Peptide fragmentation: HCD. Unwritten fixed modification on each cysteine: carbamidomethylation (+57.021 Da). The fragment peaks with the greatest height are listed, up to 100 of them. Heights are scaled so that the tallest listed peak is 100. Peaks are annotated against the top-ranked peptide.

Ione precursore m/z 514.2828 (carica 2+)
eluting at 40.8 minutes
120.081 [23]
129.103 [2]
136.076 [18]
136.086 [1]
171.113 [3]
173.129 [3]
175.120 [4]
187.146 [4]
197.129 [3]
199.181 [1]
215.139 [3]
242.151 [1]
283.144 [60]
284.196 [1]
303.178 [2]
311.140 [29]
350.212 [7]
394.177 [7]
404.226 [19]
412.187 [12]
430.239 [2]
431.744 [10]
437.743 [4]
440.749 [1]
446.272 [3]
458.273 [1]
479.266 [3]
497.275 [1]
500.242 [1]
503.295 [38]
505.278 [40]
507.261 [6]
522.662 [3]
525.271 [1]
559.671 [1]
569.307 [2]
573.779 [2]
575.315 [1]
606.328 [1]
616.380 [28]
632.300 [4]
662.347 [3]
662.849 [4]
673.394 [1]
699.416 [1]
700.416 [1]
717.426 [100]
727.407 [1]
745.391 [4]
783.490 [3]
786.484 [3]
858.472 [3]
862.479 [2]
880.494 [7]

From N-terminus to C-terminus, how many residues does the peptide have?
8 residues long.

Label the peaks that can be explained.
{"y6": 717.43, "a2": 283.14, "precursor-H2O^2+": 505.28, "y4": 503.30, "b2": 311.14, "y5": 616.38, "Imm-F": 120.08, "y3": 404.23, "Imm-Y": 136.08, "b3": 412.19, "y7-H2O^2+": 431.74, "y7": 880.49, "y6-H2O^2+": 350.21, "b3-H2O": 394.18, "b4-H2O": 507.26, "y1": 175.12, "internal-TL-CO": 187.15, "internal-TL-H2O": 197.13, "internal-TL": 215.14, "y7-H2O": 862.48, "y2": 303.18, "y6-H2O": 699.42, "y7^2+": 440.75, "b4": 525.27, "a4": 497.28, "b5-H2O": 606.33}

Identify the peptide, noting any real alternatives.
1) FYTLVTQR - 0.99

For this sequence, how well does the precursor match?
Against the calculated m/z of 514.2822, the error is +1.2 ppm.

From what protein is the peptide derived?
Protocadherin beta-5 (PCDHB5, Q9Y5E4), residues 399 to 406.

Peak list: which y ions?
y1, y2, y3, y4, y5, y6 and y7.